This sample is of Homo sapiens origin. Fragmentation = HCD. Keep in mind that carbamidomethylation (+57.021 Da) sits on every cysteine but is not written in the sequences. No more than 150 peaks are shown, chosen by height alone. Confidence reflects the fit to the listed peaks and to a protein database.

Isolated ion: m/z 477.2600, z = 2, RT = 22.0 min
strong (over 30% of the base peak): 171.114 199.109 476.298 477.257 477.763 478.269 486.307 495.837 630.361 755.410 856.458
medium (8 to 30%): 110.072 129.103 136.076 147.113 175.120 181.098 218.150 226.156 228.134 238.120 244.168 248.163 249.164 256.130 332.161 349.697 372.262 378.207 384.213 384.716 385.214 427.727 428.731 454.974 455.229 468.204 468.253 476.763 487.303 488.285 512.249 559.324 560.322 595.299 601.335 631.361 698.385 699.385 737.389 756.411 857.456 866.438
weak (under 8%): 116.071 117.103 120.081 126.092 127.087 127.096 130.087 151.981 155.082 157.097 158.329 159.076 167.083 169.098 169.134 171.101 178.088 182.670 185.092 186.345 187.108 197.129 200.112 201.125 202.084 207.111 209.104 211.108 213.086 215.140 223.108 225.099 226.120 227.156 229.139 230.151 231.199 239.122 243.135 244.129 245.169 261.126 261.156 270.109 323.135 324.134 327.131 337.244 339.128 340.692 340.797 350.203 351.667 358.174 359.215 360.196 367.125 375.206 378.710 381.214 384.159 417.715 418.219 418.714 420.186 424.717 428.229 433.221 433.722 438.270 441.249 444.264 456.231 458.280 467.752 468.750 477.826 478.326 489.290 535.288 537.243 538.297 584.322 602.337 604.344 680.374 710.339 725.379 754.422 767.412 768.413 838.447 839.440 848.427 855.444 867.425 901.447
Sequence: PTGPN(deam)NKPK - secure
Mods: deamidation on N5 | Molecular formula: C41H68N12O14 | Theoretical neutral mass: 952.4978 Da | Precursor error: +8.0 ppm | Source protein: Peptidyl-prolyl cis-trans isomerase H (PPIH, O43447) | Taxon: Homo sapiens
Interpreted peaks: int GP-CO 127.087, y1-H2O 129.103, y1-NH3 130.087, y1 147.113, int GP 155.082, int TG 159.076, a2 171.114, b2-H2O 181.098, int PN(deam)-CO 185.092, b2 199.109, b2 iso1 200.112, int PN(deam) 213.086, y2-H2O 226.156, y2-H2O iso1 227.156, a3 228.134, a3 iso1 229.139, b3-H2O 238.120, b3-H2O iso1 239.122, y2 244.168, y2 iso1 245.169, b3 256.130, int GPN(deam) 270.109, int PN(deam)N 327.131, y6^2 349.697, int N(deam)NK 358.174, y3 372.262, y7^2 378.207, y7^2 iso1 378.710, y8^2 428.731, int PN(deam)NK 455.229, int PN(deam)NK iso1 456.231, b5 468.204, precursor-H2O^2 468.253, precursor^2 477.257, precursor^2 iso1 477.763, y4 486.307, y5 601.335, y5 iso1 602.337, y6 698.385, y6 iso1 699.385, b7 710.339, y7 755.410, y7 iso1 756.411, y8-H2O 838.447, y8-NH3 839.440, y8 856.458, y8 iso1 857.456